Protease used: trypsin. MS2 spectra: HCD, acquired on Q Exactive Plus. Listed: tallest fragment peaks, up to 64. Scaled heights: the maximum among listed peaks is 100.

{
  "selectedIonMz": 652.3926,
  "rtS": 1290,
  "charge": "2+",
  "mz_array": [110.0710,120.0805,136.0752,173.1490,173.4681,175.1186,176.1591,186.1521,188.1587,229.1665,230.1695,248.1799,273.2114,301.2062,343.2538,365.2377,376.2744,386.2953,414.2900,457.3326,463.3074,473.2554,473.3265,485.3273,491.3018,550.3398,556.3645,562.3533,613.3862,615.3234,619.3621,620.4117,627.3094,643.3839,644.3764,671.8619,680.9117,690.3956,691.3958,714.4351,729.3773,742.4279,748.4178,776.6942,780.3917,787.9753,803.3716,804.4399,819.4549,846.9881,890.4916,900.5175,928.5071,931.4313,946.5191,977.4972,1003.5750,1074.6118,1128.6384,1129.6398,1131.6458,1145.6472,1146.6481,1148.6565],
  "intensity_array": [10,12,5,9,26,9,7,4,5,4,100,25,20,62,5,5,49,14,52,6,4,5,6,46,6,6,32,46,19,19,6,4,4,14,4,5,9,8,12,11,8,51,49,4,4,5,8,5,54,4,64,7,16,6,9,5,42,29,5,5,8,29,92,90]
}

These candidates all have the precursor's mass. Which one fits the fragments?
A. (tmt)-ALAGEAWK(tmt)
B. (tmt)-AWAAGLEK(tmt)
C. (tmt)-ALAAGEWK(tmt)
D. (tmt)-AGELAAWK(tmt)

Option C. Matched fragment ions of the b and y series: 10 for A, 4 for B, 14 for C and 6 for D.

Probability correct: 99%
Peak assignments:
- 230.1695: intact tag
- 273.2114: a1
- 301.2062: b1
- 376.2744: y1
- 386.2953: a2
- 414.2900: b2
- 457.3326: a3
- 485.3273: b3
- 556.3645: b4
- 562.3533: y2
- 613.3862: b5
- 643.3839: p-H2O++
- 691.3958: y3
- 714.4351: a6
- 742.4279: b6
- 748.4178: y4
- 819.4549: y5
- 890.4916: y6
- 900.5175: a7
- 928.5071: b7
- 1003.5750: y7